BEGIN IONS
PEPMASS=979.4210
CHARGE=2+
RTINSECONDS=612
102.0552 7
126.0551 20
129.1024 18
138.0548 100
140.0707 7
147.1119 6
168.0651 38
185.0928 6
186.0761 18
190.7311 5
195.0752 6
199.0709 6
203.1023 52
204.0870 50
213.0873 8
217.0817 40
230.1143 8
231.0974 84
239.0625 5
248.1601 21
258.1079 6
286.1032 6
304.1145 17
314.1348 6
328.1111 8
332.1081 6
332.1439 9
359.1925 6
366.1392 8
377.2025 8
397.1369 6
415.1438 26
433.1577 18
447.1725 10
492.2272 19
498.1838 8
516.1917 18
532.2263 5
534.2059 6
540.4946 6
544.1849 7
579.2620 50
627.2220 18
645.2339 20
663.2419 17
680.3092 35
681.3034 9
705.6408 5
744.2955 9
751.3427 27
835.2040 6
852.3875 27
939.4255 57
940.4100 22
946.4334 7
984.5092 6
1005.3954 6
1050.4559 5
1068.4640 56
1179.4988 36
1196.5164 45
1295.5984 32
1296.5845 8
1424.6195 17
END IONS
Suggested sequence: TQ[+0.9840]TDSEVQESTATSDETK
P(correct): 0.99
Modified residues: deamidation on Q2 | Monoisotopic mass: 1956.8284 Da | Mass error: -0.5 ppm | Cleavages seen: 16 of 17 | Species: Homo sapiens | Order not shown by the fragments: T1-Q2
Assignments: 147.1119 [y1], 248.1601 [y2], 377.2025 [y3], 492.2272 [y4], 579.2620 [y5], 680.3092 [y6], 751.3427 [y7], 852.3875 [y8], 939.4255 [y9], 1068.4640 [y10], 1196.5164 [y11], 1295.5984 [y12], 1424.6195 [y13], 231.0974 [b2], 332.1439 [b3], 447.1725 [b4], 534.2059 [b5], 663.2419 [b6], 129.1024 [y1-H2O], 359.1925 [y3-H2O], 1050.4559 [y10-H2O], 1179.4988 [y11-NH3], 213.0873 [b2-H2O], 314.1348 [b3-H2O], 516.1917 [b5-H2O], 645.2339 [b6-H2O], 744.2955 [b7-H2O], 203.1023 [a2], 199.0709 [internal TD-H2O], 217.0817 [internal TD], 230.1143 [internal QE-CO], 258.1079 [internal QE], 286.1032 [internal TDS-H2O], 304.1145 [internal TDS], 332.1081 [internal DSE], 433.1577 [internal Q[+0.9840]TDS], 102.0552 [imm. E]

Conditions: Taxon: Homo sapiens. The sample: run type: fraction series; material: post-mortem brain tissue; clinical group: dementia; fraction: ERLIC fraction 18. The proteins underwent trypsin digestion. MS/MS fragmentation: HCD.